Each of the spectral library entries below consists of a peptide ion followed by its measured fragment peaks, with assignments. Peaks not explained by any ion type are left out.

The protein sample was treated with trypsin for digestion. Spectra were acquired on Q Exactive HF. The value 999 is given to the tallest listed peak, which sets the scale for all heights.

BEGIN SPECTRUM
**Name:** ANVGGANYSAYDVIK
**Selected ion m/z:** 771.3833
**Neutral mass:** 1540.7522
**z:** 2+
idx | M/Z | Intensity | ion
1 | 129.102 | 101 | y1-H2O
2 | 130.086 | 59 | y1-NH3
3 | 136.076 | 147 | immonium Y
4 | 147.113 | 136 | y1
5 | 158.092 | 63 | a2
6 | 169.061 | 195 | b2-NH3
7 | 186.087 | 999 | b2
8 | 186.122 | 80 | internal NV-CO
9 | 214.118 | 78 | internal NV
10 | 243.108 | 34 | internal GAN
11 | 250.119 | 30 | internal NY-CO
12 | 257.160 | 52 | a3
13 | 260.196 | 109 | y2
14 | 278.113 | 33 | internal NY
15 | 285.155 | 83 | b3
16 | 300.130 | 50 | internal GGAN
17 | 325.150 | 41 | b4-NH3
18 | 350.133 | 39 | internal AYD
19 | 359.265 | 81 | y3
20 | 378.167 | 51 | internal YDV
21 | 382.171 | 94 | b5-NH3
22 | 399.196 | 31 | b5
23 | 437.166 | 64 | internal SAYD
24 | 449.204 | 30 | internal AYDV
25 | 453.209 | 34 | b6-NH3
26 | 474.292 | 105 | y4
27 | 637.354 | 105 | y5
28 | 708.392 | 90 | y6
29 | 795.426 | 197 | y7
30 | 958.487 | 99 | y8
31 | 1072.526 | 90 | y9
32 | 1143.566 | 31 | y10
33 | 1200.587 | 77 | y11
34 | 1257.608 | 198 | y12
END SPECTRUM
How sure: secure

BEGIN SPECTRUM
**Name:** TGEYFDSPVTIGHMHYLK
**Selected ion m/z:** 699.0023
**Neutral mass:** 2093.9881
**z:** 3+
idx | M/Z | Intensity | ion
1 | 147.113 | 401 | y1
2 | 159.076 | 999 | b2
3 | 169.133 | 333 | internal PV-CO
4 | 173.128 | 166 | internal VT-CO
5 | 185.091 | 108 | internal SP
6 | 187.071 | 327 | internal GE
7 | 187.144 | 239 | internal TI-CO
8 | 197.128 | 310 | internal PV
9 | 201.124 | 226 | internal VT
10 | 215.138 | 272 | internal TI
11 | 235.107 | 98 | internal FD-CO
12 | 260.197 | 242 | y2
13 | 263.101 | 224 | internal FD
14 | 265.117 | 238 | internal EY-CO
15 | 269.105 | 104 | internal HM
16 | 270.109 | 226 | b3-H2O
17 | 280.165 | 178 | internal PVT-H2O
18 | 283.144 | 410 | internal YF-CO
19 | 288.118 | 724 | b3
20 | 293.112 | 168 | internal EY
21 | 298.174 | 126 | internal PVT
22 | 311.136 | 154 | internal YF
23 | 332.121 | 95 | internal GEY-H2O
24 | 350.133 | 157 | internal GEY
25 | 423.261 | 169 | y3
26 | 426.166 | 128 | internal YFD
27 | 550.290 | 167 | y9(2+)
28 | 560.320 | 301 | y4
29 | 648.352 | 226 | y11(2+)
30 | 691.365 | 192 | y5
31 | 749.372 | 95 | y13(2+)
32 | 828.423 | 169 | y6
33 | 885.437 | 625 | y7
34 | 998.528 | 329 | y8
35 | 1099.566 | 487 | y9
36 | 1198.636 | 129 | y10
37 | 1295.692 | 267 | y11
END SPECTRUM
How sure: secure

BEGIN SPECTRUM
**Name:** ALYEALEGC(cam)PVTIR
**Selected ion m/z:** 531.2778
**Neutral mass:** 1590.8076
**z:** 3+
idx | M/Z | Intensity | ion
1 | 133.043 | 348 | immonium C(cam)
2 | 136.076 | 659 | immonium Y
3 | 157.133 | 355 | a2
4 | 158.092 | 58 | y1-NH3
5 | 169.133 | 223 | internal PV-CO
6 | 173.128 | 89 | internal VT-CO
7 | 175.119 | 409 | y1
8 | 185.128 | 208 | b2
9 | 187.144 | 149 | internal TI-CO
10 | 197.128 | 108 | internal PV
11 | 201.087 | 55 | internal EA
12 | 201.123 | 95 | internal VT
13 | 215.139 | 155 | internal TI
14 | 243.134 | 125 | internal LE
15 | 265.117 | 84 | internal YE-CO
16 | 288.201 | 73 | y2
17 | 293.113 | 225 | internal YE
18 | 293.189 | 220 | y5(2+)
19 | 298.175 | 72 | internal PVT
20 | 314.171 | 85 | internal EAL
21 | 348.193 | 82 | b3
22 | 364.149 | 212 | internal YEA
23 | 389.250 | 268 | y3
24 | 477.230 | 75 | b4
25 | 488.317 | 178 | y4
26 | 548.271 | 85 | b5
27 | 568.341 | 60 | y5-NH3
28 | 585.371 | 999 | y5
29 | 802.421 | 132 | y7
30 | 931.463 | 85 | y8
END SPECTRUM
How sure: secure